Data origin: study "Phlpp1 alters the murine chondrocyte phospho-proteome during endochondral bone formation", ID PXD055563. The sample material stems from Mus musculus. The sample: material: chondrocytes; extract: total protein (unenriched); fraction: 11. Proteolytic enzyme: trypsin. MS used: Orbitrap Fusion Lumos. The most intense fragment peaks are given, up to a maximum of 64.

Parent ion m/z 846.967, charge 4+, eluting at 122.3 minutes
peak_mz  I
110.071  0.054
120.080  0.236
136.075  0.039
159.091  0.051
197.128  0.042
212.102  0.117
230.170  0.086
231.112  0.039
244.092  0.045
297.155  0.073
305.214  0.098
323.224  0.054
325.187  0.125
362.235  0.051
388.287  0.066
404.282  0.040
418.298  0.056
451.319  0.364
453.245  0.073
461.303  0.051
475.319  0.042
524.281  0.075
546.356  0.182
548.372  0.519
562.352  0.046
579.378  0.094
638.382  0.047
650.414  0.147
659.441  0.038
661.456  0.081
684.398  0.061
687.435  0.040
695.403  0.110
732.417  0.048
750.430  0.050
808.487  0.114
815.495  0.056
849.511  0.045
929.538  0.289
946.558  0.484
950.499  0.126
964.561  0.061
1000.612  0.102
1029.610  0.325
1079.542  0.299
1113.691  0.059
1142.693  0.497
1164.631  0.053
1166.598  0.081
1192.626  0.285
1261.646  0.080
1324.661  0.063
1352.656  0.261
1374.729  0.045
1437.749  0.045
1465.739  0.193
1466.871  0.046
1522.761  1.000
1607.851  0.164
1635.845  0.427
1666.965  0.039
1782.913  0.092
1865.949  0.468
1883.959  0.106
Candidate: [TMTpro]-GPPQHEEIC[Carbamidomethyl]LGLFTLVLTEPAQAQK[TMTpro] (99%)
Modifications: a TMTpro tag on the N-terminus, carbamidomethylation on C9 and a TMTpro tag on K25
Theoretical neutral mass: 3383.8408 Da
Backbone bonds with an ion: 16 of 24
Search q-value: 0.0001
Protein match: Integrator complex subunit 3 (Ints3, Q7TPD0)
Location: 81-105
Taxon: Mus musculus
Measured neutral mass: 3383.839 Da
Assignments: 110.071: imm. H | 120.080: imm. F | 297.155: int. PAQ | 305.214: intact tag | 362.235: b1 | 451.319: y1 | 562.352: y2-NH3 | 579.378: y2 | 650.414: y3 | 684.398: b4 | 849.511: y5 | 929.538: y6-NH3 | 946.558: y6 | 950.499: b6 | 1079.542: b7 | 1164.631: a8 | 1192.626: b8 | 1324.661: a9 | 1352.656: b9 | 1437.749: a10 | 1465.739: b10 | 1522.761: b11 | 1607.851: a12 | 1635.845: b12 | 1782.913: b13 | 1865.949: b14-H2O | 1883.959: b14